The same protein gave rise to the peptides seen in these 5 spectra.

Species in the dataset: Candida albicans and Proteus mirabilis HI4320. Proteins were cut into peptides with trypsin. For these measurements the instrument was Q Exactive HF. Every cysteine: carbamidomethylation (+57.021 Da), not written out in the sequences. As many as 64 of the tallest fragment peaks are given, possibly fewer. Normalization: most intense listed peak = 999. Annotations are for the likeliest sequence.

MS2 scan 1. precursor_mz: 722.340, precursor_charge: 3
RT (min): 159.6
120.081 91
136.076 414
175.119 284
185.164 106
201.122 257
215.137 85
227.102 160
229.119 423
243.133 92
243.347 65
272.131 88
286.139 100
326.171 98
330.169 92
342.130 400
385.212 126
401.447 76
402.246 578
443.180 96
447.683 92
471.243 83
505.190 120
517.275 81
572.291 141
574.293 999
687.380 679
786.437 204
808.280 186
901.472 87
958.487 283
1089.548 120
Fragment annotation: 175.119 y1 +R | 402.246 y3 +LN | 517.275 y4 +D | 574.293 y5 +G | 687.380 y6 +I | 786.437 y7 +V | 901.472 y8 +D | 958.487 y9 +G | 1089.548 y10 +M | 229.119 b2 +VE | 471.243 b4 +IE | 572.291 b5 +T | 272.131 y2-NH3 | 385.212 y3-NH3 | 201.122 a2 | 215.137 int(EI-CO) | 227.102 int(PE) | 243.133 int(EI) | 286.139 int(IGD) | 342.130 int(PED) | 443.180 int(TPED) | 505.190 int(PEDY) | 136.076 Y immonium
Ranking:
1) VEIETPEDYMGDVIGDLNR 99%

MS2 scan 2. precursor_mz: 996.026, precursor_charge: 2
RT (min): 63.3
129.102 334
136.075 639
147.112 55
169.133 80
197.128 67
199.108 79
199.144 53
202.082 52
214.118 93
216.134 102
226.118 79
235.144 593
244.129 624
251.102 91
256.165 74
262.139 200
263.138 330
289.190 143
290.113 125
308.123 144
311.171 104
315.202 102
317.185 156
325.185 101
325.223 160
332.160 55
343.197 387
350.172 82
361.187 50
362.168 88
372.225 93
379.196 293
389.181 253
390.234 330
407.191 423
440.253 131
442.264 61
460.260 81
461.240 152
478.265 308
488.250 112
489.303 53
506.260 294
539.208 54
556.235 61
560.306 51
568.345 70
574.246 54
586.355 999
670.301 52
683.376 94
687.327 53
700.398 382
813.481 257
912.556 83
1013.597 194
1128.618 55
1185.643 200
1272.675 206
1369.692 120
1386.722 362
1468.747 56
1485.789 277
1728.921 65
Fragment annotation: 147.112 y1 +K | 262.139 y2 +D | 390.234 y3 +K | 489.303 y4 +V | 586.355 y5 +P | 700.398 y6 +N | 813.481 y7 +L | 912.556 y8 +V | 1013.597 y9 +T | 1128.618 y10 +D | 1185.643 y11 +G | 1272.675 y12 +S | 1386.722 y13 +N | 1485.789 y14 +V | 1728.921 y17 +SGV | 263.138 b2 +VY | 350.172 b3 +S | 407.191 b4 +G | 506.260 b5 +V | 129.102 y1-H2O | 244.129 y2-H2O | 372.225 y3-H2O | 568.345 y5-H2O | 683.376 y6-NH3 | 1369.692 y13-NH3 | 332.160 b3-H2O | 389.181 b4-H2O | 488.250 b5-H2O | 235.144 a2 | 379.196 a4 | 478.265 a5 | 169.133 int(PV-CO) | 197.128 int(PV) | 199.144 int(VV) | 202.082 int(NS) | 214.118 int(VN) | 251.102 int(YS) | 256.165 int(GVV) | 290.113 int(YSG-H2O) | 308.123 int(YSG) | 311.171 int(NPV) | 325.185 int(LNP) | 325.223 int(PVK) | 343.197 int(VKD) | 136.075 Y immonium
Ranking:
1) VYSGVVNSGDTVLNPVKDK 99%

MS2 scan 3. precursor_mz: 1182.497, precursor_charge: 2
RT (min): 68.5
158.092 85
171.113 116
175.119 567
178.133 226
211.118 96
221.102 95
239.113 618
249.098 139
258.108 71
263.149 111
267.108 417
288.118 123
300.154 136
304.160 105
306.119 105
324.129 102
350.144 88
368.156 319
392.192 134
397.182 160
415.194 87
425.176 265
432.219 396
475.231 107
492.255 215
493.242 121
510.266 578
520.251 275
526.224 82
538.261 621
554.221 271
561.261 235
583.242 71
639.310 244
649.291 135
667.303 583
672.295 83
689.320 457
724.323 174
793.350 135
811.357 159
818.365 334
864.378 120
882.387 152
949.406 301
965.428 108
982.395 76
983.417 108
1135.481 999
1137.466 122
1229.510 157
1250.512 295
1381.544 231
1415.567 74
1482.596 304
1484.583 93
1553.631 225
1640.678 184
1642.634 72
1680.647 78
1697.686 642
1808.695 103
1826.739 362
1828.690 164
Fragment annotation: 175.119 y1 +R | 304.160 y2 +E | 432.219 y3 +Q | 561.261 y4 +E | 689.320 y5 +Q | 818.365 y6 +E | 949.406 y7 +M | 1135.481 y8 +W | 1250.512 y9 +D | 1381.544 y10 +M | 1482.596 y11 +T | 1553.631 y12 +A | 1640.678 y13 +S | 1697.686 y14 +G | 1826.739 y15 +E | 982.395 y16^2 +H | 171.113 b2 +IG | 300.154 b3 +E | 538.261 b5 +TH | 667.303 b6 +E | 724.323 b7 +G | 811.357 b8 +S | 882.387 b9 +A | 1229.510 b12 +TMD | 158.092 y1-NH3 | 415.194 y3-NH3 | 672.295 y5-NH3 | 1680.647 y14-NH3 | 520.251 b5-H2O | 649.291 b6-H2O | 793.350 b8-H2O | 864.378 b9-H2O | 965.428 b10-H2O | 510.266 a5 | 639.310 a6 | 211.118 int(TH-CO) | 221.102 int(TH-H2O) | 239.113 int(TH) | 249.098 int(HE-H2O) | 258.108 int(EQ) | 267.108 int(HE) | 288.118 int(GET) | 306.119 int(HEG-H2O) | 324.129 int(HEG) | 350.144 int(ETH-H2O) | 368.156 int(ETH) | 425.176 int(GETH)
Ranking:
1) IGETHEGSATMDWMEQEQER 99%

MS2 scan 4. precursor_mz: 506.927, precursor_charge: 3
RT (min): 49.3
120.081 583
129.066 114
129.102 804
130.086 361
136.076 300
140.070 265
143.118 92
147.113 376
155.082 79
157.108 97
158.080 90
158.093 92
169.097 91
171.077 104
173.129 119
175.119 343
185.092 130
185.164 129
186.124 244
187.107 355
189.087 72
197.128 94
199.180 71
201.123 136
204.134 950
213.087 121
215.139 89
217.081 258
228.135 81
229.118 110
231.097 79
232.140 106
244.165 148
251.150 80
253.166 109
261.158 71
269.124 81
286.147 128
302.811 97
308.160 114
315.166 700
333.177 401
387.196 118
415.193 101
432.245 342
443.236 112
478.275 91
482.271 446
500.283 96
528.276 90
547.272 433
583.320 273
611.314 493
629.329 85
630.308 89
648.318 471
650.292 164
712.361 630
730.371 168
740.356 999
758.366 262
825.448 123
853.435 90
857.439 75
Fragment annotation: 147.113 y1 +K | 204.134 y2 +G | 333.177 y3 +E | 432.245 y4 +V | 547.272 y5 +D | 648.318 y6 +T | 231.097 b2 +ET | 500.283 b4 +IR | 629.329 b5 +E | 315.166 b5^2 | 758.366 b6 +E | 129.102 y1-H2O | 130.086 y1-NH3 | 186.124 y2-H2O | 187.107 y2-NH3 | 630.308 y6-H2O | 213.087 b2-H2O | 482.271 b4-H2O | 611.314 b5-H2O | 740.356 b6-H2O | 853.435 b7-H2O | 730.371 a6 | 189.087 int(TD-CO) | 197.128 int(TI-H2O) | 201.123 int(VE-CO) | 215.139 int(TI) | 217.081 int(TD) | 229.118 int(VE) | 415.193 int(REE) | 528.276 int(IREE)
Ranking:
1) ETIREEITDVEGK 99%

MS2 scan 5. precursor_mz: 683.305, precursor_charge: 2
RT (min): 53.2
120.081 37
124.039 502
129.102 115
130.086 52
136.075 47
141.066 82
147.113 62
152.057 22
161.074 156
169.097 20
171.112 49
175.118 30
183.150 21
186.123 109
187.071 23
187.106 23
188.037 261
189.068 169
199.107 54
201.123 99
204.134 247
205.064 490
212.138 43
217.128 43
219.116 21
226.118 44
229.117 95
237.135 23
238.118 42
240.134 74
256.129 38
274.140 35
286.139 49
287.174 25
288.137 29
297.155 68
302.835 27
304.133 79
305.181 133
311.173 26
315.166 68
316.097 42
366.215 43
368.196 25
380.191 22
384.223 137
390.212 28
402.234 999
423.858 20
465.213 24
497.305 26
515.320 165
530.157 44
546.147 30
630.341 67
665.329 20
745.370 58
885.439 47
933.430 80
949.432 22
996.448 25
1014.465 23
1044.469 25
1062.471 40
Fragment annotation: 147.113 y1 +K | 204.134 y2 +G | 305.181 y3 +T | 402.234 y4 +P | 515.320 y5 +L | 630.341 y6 +D | 745.370 y7 +D | 933.430 y9 +GM | 1062.471 y10 +E | 205.064 b2 +GM(+15.99) | 304.133 b3 +V | 129.102 y1-H2O | 130.086 y1-NH3 | 186.123 y2-H2O | 187.106 y2-NH3 | 287.174 y3-H2O | 384.223 y4-H2O | 497.305 y5-H2O | 1044.469 y10-H2O | 141.066 b2-CH4SO | 240.134 b3-CH4SO | 161.074 int(GM-CO) | 171.112 int(PT-CO) | 187.071 int(EG) | 189.068 int(GM) | 199.107 int(PT) | 201.123 int(VE-CO) | 229.117 int(VE) | 238.118 int(PTG-H2O) | 256.129 int(PTG) | 286.139 int(VEG)
Ranking:
1) GM(+15.99)VEGMDDLPTGK 99%

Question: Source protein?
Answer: Elongation factor G (fusA, B4EYV7, Proteus mirabilis).

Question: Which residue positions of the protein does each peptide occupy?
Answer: IGETHEGSATMDWMEQEQER (40-59), VYSGVVNSGDTVLNPVKDK (338-356), ETIREEITDVEGK (492-504), VEIETPEDYMGDVIGDLNR (618-636), GMVEGMDDLPTGK (639-651).

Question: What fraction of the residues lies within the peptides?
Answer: 84 of 704 residues (12%).